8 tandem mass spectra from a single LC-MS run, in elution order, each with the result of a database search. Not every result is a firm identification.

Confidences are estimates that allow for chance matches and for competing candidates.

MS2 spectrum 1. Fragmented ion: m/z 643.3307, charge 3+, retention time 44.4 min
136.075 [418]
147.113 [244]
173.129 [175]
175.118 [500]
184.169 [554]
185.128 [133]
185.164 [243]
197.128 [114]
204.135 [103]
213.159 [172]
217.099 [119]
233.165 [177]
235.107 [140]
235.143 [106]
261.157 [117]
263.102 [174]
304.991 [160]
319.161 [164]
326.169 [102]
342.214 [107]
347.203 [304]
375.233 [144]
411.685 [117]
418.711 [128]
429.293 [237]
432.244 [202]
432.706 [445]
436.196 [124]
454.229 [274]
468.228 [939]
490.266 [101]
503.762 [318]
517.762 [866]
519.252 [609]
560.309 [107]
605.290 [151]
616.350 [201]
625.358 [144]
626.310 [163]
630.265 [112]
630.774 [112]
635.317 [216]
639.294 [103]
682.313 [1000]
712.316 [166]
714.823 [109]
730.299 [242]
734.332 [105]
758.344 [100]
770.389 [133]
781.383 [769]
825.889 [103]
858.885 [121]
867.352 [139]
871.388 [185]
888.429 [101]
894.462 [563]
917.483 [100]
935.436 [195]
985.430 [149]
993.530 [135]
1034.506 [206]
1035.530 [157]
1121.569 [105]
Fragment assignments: none
Sequences that fit: no confident match

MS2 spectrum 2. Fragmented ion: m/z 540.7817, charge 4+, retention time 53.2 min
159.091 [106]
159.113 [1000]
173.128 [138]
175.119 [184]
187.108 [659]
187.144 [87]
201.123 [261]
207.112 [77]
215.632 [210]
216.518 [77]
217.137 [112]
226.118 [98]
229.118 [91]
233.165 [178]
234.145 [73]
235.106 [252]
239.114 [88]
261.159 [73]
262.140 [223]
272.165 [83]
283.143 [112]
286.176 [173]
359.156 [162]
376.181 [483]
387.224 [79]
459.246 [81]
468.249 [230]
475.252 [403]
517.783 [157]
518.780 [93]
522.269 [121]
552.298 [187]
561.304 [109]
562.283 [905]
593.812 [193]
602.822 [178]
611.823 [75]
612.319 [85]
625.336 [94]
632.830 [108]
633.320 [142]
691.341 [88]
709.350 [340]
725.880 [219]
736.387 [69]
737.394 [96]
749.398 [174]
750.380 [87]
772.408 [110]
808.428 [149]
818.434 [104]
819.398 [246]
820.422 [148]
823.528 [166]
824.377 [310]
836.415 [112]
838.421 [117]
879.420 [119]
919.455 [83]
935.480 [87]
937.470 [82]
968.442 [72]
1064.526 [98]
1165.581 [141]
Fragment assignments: 262.140 = y2, 376.181 = y3, 475.252 = y4, 562.283 = y5, 709.350 = y6, 824.377 = y7, 937.470 = y8, 187.108 = b2, 286.176 = b3, 387.224 = b4, 935.480 = b9, 468.249 = b9^2+, 517.783 = b10^2+, 561.304 = b11^2+, 611.823 = b12^2+, 725.880 = b14^2+, 633.320 = b18^3+, 359.156 = y3-17, 691.341 = y6-18, 919.455 = y8-18, 459.246 = b9-18^2+, 552.298 = b11-18^2+, 602.822 = b12-18^2+, 159.113 = a2, 173.128 = internal VT-28, 201.123 = internal VT, 207.112 = internal FS-28, 229.118 = internal EV, 235.106 = internal FS, 612.319 = b12^2+ 13C
Sequences that fit: {"SVVTGKPHEVSTLDFSVNDK at M+1": "very strong"}
Modified residues: none
Share of listed intensity explained: 64%
Cleavages seen: 13 of 19

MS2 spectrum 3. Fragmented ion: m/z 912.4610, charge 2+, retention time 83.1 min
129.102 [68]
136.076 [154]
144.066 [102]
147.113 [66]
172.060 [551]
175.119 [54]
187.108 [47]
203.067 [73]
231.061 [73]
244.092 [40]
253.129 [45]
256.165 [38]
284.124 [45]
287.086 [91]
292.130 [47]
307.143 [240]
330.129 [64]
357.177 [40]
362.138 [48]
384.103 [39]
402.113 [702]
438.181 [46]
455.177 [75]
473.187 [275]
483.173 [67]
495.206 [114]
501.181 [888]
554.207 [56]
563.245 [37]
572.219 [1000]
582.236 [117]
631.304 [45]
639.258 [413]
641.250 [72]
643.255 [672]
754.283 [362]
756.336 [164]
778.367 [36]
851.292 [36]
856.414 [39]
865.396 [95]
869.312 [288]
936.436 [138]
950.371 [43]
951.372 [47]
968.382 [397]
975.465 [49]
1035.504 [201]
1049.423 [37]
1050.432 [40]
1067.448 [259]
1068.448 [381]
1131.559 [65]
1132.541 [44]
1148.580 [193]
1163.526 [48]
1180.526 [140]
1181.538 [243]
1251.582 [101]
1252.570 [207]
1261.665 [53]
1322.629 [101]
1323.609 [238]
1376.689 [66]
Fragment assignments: 175.119 = y1, 631.304 = y5, 778.367 = y6, 865.396 = y7, 936.436 = y8, 1035.504 = y9, 1148.580 = y10, 1261.665 = y11, 1376.689 = y12, 563.245 = b5, 1131.559 = y10-17, 129.102 = a2, 136.076 = immonium Y
Sequences that fit: {"VGYQN(deam)IIVASFSHMTR": "strong"}
Modified residues: deamidation on N5
Share of listed intensity explained: 11%
Cleavages seen: 9 of 15

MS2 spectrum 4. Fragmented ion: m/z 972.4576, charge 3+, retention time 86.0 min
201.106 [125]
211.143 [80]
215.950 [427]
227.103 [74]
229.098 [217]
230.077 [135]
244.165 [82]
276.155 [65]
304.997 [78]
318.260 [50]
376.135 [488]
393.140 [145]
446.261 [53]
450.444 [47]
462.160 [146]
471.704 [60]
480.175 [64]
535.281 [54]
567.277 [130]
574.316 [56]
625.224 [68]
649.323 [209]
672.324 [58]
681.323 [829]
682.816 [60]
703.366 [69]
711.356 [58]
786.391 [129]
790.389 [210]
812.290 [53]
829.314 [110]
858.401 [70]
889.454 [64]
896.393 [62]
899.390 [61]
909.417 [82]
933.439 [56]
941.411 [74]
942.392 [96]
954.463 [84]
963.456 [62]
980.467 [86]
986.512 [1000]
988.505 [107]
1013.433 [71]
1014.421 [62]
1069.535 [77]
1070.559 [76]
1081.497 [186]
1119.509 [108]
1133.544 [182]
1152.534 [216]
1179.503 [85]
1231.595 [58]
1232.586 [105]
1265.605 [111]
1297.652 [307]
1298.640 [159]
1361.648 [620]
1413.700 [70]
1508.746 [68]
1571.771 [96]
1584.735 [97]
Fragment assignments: 276.155 = y2, 446.261 = y4, 574.316 = y5, 703.366 = y6, 790.389 = y7, 889.454 = y8, 986.512 = y9, 1133.544 = y10, 567.277 = y10^2+, 1361.648 = y12, 681.323 = y12^2+, 1571.771 = y14, 786.391 = y14^2+, 230.077 = b2, 393.140 = b3, 480.175 = b4, 829.314 = b6, 942.392 = b7, 1013.433 = b8, 535.281 = y10-64^2+, 649.323 = y12-64^2+, 672.324 = y12-18^2+, 462.160 = b4-18, 625.224 = b5-18, 812.290 = b6-17, 201.106 = internal PM-28, 211.143 = internal PI, 227.103 = internal EP, 229.098 = internal PM, 376.135 = internal PMM(ox)
Sequences that fit: {"NDYSYWLATTEPIPMM(ox)PVSEQAVQ(deam)K": "very strong"}
Modified residues: oxidation on M16 and deamidation on Q24
Share of listed intensity explained: 63%
Cleavages seen: 16 of 24

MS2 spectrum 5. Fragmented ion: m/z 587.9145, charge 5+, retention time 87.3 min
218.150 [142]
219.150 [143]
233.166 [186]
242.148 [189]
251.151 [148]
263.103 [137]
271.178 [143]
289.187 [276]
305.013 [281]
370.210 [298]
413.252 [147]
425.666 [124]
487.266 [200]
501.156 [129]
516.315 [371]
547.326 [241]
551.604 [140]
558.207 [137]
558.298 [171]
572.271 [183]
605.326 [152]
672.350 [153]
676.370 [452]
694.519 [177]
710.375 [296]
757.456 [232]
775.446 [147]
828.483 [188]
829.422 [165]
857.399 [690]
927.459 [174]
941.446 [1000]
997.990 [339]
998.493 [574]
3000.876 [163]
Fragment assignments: none
Sequences that fit: no reliable match

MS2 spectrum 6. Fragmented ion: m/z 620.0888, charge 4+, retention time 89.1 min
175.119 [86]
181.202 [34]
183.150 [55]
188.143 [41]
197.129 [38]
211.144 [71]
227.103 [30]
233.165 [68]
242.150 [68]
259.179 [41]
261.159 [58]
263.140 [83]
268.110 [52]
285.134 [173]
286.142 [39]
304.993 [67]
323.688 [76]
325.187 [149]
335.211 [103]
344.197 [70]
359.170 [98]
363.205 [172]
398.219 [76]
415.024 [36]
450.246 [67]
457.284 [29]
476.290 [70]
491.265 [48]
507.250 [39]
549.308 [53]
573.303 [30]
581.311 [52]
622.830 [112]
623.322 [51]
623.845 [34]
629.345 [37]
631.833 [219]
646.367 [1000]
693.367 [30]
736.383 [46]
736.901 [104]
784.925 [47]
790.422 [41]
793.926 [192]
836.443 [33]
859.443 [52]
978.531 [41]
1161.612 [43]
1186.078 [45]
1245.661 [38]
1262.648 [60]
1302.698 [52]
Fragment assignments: 175.119 = y1, 450.246 = y3, 549.308 = y4, 646.367 = y5, 323.688 = y5^2+, 285.134 = b2, 398.219 = b3, 1161.612 = b11, 581.311 = b11^2+, 1262.648 = b12, 631.833 = b12^2+, 736.901 = b14^2+, 793.926 = b15^2+, 859.443 = b16^2+, 573.303 = b16^3+, 629.345 = y5-17, 836.443 = b8-18, 622.830 = b12-18^2+, 623.322 = b12-17^2+, 784.925 = b15-18^2+, 183.150 = internal PL-28, 197.129 = internal PV, 211.144 = internal PL, 325.187 = internal PLN, 344.197 = internal PVF
Sequences that fit: {"FHLGGQTIHVATPLNMIPVFQR at M+1": "very strong"}
Modified residues: none
Share of listed intensity explained: 66%
Cleavages seen: 11 of 21

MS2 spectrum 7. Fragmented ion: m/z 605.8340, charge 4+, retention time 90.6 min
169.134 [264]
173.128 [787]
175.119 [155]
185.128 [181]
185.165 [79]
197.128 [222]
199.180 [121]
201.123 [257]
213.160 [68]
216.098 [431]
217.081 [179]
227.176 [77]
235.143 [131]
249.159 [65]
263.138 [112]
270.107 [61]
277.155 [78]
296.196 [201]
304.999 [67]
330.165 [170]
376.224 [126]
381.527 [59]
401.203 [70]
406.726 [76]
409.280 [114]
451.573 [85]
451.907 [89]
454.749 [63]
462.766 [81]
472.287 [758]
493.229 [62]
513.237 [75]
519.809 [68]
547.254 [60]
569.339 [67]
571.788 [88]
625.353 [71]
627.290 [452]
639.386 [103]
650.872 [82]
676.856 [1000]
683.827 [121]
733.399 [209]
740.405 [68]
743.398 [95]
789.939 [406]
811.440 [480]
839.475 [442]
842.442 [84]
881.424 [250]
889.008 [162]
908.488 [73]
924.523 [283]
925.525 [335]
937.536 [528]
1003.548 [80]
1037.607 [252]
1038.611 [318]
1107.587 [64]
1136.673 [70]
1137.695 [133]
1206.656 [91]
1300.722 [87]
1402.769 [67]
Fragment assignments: none
Sequences that fit: no peptide assigned

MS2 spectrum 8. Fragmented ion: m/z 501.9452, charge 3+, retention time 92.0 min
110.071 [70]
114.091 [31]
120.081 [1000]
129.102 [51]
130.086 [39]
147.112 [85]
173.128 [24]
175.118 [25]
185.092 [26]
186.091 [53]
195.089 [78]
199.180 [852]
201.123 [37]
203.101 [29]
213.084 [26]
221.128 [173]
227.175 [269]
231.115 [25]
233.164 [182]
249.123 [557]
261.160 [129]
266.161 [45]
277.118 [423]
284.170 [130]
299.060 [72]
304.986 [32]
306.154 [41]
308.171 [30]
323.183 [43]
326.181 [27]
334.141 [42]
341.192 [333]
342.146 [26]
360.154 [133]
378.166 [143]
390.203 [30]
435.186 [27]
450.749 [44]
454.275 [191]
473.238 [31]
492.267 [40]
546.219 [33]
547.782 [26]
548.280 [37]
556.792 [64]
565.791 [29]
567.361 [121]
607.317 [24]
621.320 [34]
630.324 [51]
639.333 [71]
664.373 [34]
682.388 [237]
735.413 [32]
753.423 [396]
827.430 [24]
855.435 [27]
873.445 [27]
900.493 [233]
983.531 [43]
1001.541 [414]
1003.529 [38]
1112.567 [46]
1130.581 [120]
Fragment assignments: none
Sequences that fit: no confident match

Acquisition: Protein digestion was performed with trypsin. Spectra were recorded on Q Exactive HF-X using HCD fragmentation.